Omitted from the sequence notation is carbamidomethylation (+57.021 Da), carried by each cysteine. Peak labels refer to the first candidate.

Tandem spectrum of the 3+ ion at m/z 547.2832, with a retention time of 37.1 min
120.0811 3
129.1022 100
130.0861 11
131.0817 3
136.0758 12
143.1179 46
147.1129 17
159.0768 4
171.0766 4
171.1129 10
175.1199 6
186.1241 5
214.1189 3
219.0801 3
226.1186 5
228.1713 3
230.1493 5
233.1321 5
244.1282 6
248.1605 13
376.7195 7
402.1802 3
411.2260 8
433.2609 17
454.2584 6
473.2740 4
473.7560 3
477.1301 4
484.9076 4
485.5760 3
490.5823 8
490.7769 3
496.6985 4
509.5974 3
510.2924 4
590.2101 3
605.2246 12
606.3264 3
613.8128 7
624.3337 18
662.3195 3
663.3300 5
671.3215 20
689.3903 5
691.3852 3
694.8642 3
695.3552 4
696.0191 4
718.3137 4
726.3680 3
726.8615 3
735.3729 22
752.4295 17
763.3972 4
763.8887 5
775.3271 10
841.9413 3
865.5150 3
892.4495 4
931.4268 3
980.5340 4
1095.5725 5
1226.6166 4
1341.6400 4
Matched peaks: {"147.1129": "y1 +K", "248.1605": "y2 +T", "411.2260": "y3 +Y", "510.2924": "y4 +V", "624.3337": "y5 +N", "752.4295": "y6 +K", "376.7195": "y6++", "865.5150": "y7 +I", "433.2609": "y7++", "980.5340": "y8 +D", "490.7769": "y8++", "1095.5725": "y9 +D", "1226.6166": "y10 +M", "613.8128": "y10++", "1341.6400": "y11 +N(+0.98)", "671.3215": "y11++", "735.3729": "y12++ +K", "490.5823": "y12+++", "171.1129": "b2 +AV", "775.3271": "b7", "129.1022": "y1-H2O", "130.0861": "y1-NH3", "230.1493": "y2-H2O", "606.3264": "y5-H2O", "662.3195": "y11-H2O++", "726.3680": "y12-H2O++", "726.8615": "y12-NH3++", "143.1179": "a2", "186.1241": "NV-CO internal", "214.1189": "NV internal", "228.1713": "VK internal", "244.1282": "KN(+0.98) internal", "477.1301": "N(+0.98)MDD internal", "136.0758": "imm. Y"}
ID: AVKN(+0.98)MDDIKNVYTK (0.99)
Chemical formula: C71H118N18O24S; Calculated mass: 1638.8287 Da; Intensity explained: 77%; Backbone bonds with an ion: 12 of 13; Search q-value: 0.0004

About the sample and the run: The analysed material came from Dicentrarchus labrax. Experimental condition: material: blood serum. Cleavage enzyme: trypsin. Tandem mass spectra were obtained on Orbitrap Exploris 480.